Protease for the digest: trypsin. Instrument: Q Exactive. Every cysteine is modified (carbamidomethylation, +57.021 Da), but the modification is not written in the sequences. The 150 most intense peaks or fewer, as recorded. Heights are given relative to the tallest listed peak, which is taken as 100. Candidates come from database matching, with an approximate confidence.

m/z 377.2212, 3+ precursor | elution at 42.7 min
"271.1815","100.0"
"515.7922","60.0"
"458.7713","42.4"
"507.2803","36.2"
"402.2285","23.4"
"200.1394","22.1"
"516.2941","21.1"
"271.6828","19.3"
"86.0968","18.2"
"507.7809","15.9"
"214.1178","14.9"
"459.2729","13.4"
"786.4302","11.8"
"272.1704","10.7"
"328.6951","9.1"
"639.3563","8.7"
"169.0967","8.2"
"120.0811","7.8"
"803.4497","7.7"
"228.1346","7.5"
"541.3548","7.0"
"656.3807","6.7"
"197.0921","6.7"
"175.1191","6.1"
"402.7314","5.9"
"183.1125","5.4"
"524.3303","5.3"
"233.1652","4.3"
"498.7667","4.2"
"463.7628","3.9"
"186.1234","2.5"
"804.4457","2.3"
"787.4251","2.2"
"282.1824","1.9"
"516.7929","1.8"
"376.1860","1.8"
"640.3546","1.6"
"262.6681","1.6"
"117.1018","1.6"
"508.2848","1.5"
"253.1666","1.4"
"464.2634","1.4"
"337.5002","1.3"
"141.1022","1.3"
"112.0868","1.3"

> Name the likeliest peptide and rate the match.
{"VNIFDLRPR": "99%"}

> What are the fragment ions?
86.0968 Imm-L/I, 112.0868 Imm-R-17, 120.0811 Imm-F, 175.1191 y1, 186.1234 a2, 197.0921 b2-17, 200.1394 int. NI-28, 214.1178 b2, 228.1346 int. NI, 262.6681 y4-17^2, 271.1815 y4^2, 271.6828 y4^2 iso1, 272.1704 y2, 328.6951 y5^2, 376.1860 int. IFD, 402.2285 y6^2, 402.7314 y6^2 iso1, 458.7713 y7^2, 459.2729 y7^2 iso1, 507.2803 y8-17^2, 507.7809 y8-17^2 iso1, 508.2848 y8-17^2 iso2, 515.7922 y8^2, 516.2941 y8^2 iso1, 516.7929 y8^2 iso2, 524.3303 y4-17, 541.3548 y4, 639.3563 y5-17, 640.3546 y5-17 iso1, 656.3807 y5, 786.4302 y6-17, 803.4497 y6, 804.4457 y6 iso1